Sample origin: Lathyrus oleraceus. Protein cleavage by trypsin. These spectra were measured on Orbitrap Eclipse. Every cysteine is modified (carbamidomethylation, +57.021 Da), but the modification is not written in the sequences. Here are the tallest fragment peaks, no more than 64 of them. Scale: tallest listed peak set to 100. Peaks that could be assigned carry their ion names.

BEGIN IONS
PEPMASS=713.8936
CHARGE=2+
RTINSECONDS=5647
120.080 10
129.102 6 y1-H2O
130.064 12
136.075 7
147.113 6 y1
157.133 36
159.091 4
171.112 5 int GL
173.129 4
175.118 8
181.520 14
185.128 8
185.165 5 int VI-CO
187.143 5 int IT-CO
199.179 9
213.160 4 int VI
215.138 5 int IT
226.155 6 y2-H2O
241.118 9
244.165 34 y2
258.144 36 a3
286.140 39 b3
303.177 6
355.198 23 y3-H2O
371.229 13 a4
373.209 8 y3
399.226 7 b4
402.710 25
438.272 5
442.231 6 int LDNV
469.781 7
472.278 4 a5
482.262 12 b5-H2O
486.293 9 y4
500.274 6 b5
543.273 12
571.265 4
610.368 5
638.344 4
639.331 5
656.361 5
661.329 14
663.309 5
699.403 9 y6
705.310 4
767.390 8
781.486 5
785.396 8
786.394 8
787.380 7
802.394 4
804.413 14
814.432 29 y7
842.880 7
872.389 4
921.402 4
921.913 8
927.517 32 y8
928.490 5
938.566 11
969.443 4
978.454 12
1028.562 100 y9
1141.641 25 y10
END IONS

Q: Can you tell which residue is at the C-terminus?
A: K = lysine.

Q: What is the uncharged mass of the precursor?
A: A neutral mass of 1425.773 Da follows from (m/z − 1.00728) × 2.

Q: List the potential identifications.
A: N(deam)GLITLDNVIEPK
Reliability: 0.98

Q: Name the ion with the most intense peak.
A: The peak at m/z 1028.562 is the ion y9, which here means the last 9 residues (TLDNVIEPK), charge 1+.

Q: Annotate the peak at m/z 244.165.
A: m/z 244.165 is assigned as y2, that is, the last 2 residues (PK), charge 1+.